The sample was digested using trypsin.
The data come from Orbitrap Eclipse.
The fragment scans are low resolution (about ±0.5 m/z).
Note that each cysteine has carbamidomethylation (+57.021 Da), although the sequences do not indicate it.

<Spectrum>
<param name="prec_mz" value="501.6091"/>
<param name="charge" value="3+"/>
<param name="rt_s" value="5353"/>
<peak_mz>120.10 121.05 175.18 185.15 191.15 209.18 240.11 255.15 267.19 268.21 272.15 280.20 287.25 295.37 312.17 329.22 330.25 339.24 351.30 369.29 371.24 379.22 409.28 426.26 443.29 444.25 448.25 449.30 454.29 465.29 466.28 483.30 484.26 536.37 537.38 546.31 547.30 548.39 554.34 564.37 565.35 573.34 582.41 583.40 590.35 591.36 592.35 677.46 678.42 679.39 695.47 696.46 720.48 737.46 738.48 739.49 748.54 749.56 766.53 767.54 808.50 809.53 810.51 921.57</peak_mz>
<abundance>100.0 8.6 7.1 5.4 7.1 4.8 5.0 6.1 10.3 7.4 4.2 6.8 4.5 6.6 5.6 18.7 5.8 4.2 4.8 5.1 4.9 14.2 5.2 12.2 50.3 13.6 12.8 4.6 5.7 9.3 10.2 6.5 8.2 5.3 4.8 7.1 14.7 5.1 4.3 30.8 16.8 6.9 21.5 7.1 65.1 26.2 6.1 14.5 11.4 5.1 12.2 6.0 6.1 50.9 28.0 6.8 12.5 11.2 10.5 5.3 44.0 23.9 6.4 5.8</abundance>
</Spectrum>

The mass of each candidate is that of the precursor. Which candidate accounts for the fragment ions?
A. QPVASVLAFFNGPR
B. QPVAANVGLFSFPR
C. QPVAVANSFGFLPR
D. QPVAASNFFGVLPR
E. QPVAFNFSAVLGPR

Best fit: A

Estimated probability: 99%
Interpreted peaks: 120.10: imm F; 175.18: y1; 209.18: b2-NH3; 272.15: y2; 329.22: y3; 339.24: b7-H2O++; 369.29: y6++; 379.22: b4-NH3; 426.26: y4-NH3; 443.29: y4; 444.25: y4 M+1; 448.25: b9-H2O++; 465.29: b5-H2O; 466.28: b5-NH3; 483.30: b5; 564.37: b6-H2O; 573.34: y5-NH3; 582.41: b6; 583.40: b6 M+1; 590.35: y5; 591.36: y5 M+1; 677.46: b7-H2O; 695.47: b7; 696.46: b7 M+1; 737.46: y6; 738.48: y6 M+1; 748.54: b8-H2O; 766.53: b8; 767.54: b8 M+1; 808.50: y7; 809.53: y7 M+1; 921.57: y8